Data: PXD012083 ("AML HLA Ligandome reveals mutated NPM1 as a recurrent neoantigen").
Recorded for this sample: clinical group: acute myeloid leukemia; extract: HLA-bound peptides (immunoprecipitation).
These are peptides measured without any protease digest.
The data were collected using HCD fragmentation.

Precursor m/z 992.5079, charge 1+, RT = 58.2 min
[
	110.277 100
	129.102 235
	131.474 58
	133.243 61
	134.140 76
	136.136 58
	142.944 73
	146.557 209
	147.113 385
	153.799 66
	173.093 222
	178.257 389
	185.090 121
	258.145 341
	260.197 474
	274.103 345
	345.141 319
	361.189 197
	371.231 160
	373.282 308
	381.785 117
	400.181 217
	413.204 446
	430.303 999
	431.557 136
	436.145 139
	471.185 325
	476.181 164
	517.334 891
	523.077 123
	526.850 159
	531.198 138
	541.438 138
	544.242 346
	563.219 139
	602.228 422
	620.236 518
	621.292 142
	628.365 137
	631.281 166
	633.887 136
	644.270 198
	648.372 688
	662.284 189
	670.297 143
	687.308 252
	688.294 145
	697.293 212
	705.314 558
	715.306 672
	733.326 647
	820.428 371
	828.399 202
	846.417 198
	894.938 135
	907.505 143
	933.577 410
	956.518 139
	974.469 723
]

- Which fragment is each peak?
  147.113: y1 +K; 260.197: y2 +L; 373.282: y3 +L; 430.303: y4 +G; 517.334: y5 +S; 648.372: y6 +M; 820.428: y8 +GD; 173.093: b2 +AT; 345.141: b4 +GD; 476.181: b5 +M; 563.219: b6 +S; 620.236: b7 +G; 733.326: b8 +L; 846.417: b9 +L; 129.102: y1-H2O; 602.228: b7-H2O; 715.306: b8-H2O; 828.399: b9-H2O; 258.145: int(SGL); 274.103: int(TGD); 371.231: int(SGLL)

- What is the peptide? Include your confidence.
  {"ATGDMSGLLK": "99%"}

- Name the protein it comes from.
  Angio-associated migratory cell protein (AAMP, Q13685), residues 150 to 159.

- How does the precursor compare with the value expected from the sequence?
  The m/z should be 992.5081 in theory, so the error is -0.2 ppm.

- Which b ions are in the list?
  b2, b4, b5, b6, b7, b8 and b9.

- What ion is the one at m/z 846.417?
  The peak at m/z 846.417 belongs to b9, i.e. the first 9 residues (ATGDMSGLL), charge 1+.